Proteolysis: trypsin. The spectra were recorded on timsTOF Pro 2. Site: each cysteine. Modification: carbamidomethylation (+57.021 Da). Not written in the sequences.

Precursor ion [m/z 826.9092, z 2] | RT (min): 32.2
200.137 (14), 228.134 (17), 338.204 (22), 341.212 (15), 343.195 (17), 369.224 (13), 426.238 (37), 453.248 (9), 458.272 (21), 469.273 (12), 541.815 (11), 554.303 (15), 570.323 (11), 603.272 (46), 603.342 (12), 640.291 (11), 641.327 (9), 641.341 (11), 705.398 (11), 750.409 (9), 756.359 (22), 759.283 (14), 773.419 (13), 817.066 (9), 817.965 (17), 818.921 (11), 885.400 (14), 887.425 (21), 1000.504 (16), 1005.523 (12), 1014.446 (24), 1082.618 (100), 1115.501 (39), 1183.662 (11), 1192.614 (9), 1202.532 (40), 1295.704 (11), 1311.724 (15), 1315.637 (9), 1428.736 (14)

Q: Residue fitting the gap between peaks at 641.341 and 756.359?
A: Gap 115.018: aspartate (D), residue mass 115.027.

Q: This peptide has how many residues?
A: Number of residues: 16.

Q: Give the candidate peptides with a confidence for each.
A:
  [-17.0265]-QILLSTEEDSGAGPPR (firm, 99%)

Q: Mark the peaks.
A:
  369.224 y3
  426.238 y4
  554.303 y6
  641.341 y7
  756.359 y8
  885.400 y9
  1014.446 y10
  1115.501 y11
  1202.532 y12
  1315.637 y13
  338.204 b3
  750.409 b7-H2O

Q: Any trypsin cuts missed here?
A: Missed sites: 0.